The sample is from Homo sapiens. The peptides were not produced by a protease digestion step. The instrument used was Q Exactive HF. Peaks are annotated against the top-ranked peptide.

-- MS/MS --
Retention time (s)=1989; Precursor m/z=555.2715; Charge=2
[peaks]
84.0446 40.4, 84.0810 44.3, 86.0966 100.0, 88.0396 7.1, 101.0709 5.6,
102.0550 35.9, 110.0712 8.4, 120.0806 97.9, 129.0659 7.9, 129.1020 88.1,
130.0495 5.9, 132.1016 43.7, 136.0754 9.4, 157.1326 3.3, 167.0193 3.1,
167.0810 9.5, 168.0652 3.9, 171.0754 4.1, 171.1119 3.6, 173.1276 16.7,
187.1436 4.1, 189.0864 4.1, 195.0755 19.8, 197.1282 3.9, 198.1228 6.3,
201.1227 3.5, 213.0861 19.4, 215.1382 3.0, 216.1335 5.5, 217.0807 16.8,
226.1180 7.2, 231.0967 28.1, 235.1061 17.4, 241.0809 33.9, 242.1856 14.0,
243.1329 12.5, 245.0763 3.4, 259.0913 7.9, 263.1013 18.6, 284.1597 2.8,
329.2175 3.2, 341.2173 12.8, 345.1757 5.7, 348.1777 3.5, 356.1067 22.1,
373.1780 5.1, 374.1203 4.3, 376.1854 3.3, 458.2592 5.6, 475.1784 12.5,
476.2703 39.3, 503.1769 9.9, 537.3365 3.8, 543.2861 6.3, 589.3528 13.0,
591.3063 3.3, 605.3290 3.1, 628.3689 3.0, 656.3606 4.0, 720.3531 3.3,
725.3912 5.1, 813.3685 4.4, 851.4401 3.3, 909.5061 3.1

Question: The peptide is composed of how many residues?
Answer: Residue count: 9.

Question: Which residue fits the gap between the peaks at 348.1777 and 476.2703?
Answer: Observed 128.0926, residue mass 128.0950, matched to lysine (K).

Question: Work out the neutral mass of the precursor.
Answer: Neutral mass: 1108.528 Da; formula: (m/z − 1.00728) × 2.

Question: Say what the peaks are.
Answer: 132.1016 (y(1) +L), 348.1777 (y(3) +SE), 476.2703 (y(4) +K), 589.3528 (y(5) +I), 851.4401 (y(7) +DF), 259.0913 (b(2) +EE), 374.1203 (b(3) +D), 243.1329 (y(2)-H2O), 458.2592 (y(4)-H2O), 241.0809 (b(2)-H2O), 356.1067 (b(3)-H2O), 503.1769 (b(4)-H2O), 373.1780 (b(6)-NH3 2+), 102.0550 (a(1)), 231.0967 (a(2)), 189.0864 (internal SE-CO), 198.1228 (internal KS-H2O), 216.1335 (internal KS), 217.0807 (internal SE), 235.1061 (internal DF-CO), 242.1856 (internal IK), 245.0763 (internal ED), 263.1013 (internal DF), 329.2175 (internal IKS), 345.1757 (internal KSE), 376.1854 (internal DFI), 84.0446 (imm(E-H2O)), 84.0810 (imm(K-NH3)), 86.0966 (imm(L/I)), 88.0396 (imm(D)), 120.0806 (imm(F))

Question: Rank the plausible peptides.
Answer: EEDFIKSEL (prob. 0.99)

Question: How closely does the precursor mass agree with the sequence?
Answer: m/z calculated: 555.2717. Resulting error: -0.3 ppm.

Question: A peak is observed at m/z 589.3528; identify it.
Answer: The peak at m/z 589.3528 is assigned to y(5), which represents the last 5 residues (IKSEL), charge 1+.